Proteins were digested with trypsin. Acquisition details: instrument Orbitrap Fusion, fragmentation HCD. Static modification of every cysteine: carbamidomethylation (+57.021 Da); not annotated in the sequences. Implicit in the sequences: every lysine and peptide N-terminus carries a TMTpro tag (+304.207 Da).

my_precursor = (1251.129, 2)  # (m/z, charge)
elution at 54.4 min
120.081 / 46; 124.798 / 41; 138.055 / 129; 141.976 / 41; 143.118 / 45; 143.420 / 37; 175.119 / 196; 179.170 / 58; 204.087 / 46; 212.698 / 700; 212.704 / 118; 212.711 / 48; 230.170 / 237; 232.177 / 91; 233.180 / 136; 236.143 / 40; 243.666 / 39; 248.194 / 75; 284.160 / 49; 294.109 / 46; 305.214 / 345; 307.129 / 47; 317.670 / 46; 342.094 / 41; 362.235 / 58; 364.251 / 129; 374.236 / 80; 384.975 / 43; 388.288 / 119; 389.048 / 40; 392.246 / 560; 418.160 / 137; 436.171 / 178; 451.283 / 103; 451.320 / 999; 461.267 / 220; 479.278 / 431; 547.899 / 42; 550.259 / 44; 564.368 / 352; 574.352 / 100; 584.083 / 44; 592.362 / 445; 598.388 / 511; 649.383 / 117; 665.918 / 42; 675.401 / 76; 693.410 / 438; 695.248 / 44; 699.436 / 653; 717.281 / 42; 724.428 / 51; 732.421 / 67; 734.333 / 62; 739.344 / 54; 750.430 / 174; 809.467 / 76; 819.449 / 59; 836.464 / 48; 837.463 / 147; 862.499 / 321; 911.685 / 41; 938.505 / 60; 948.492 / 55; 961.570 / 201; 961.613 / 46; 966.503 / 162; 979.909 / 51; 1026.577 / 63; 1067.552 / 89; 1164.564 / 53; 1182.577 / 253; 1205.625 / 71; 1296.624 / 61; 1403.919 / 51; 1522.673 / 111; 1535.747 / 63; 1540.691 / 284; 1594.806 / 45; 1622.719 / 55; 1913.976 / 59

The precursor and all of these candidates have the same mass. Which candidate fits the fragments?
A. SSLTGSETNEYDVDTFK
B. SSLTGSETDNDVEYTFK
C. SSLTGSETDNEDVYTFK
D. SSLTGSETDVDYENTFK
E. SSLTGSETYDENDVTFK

(C)
Matched b and y ion counts: 12 for A, 16 for B, 18 for C, 13 for D and 12 for E.

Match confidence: 0.99
Annotation:
451.32: y1
598.39: y2
699.44: y3
862.50: y4
961.57: y5
1205.63: y7
1535.75: y10
392.25: b1
479.28: b2
592.36: b3
693.41: b4
750.43: b5
837.46: b6
966.50: b7
1067.55: b8
1182.58: b9
1296.62: b10
1540.69: b12
461.27: b2-18
574.35: b3-18
675.40: b4-18
732.42: b5-18
819.45: b6-18
948.49: b7-18
1164.56: b9-18
1522.67: b12-18
364.25: a1
451.28: a2
564.37: a3
809.47: a6
938.51: a7
120.08: imm(F)
305.21: tag ion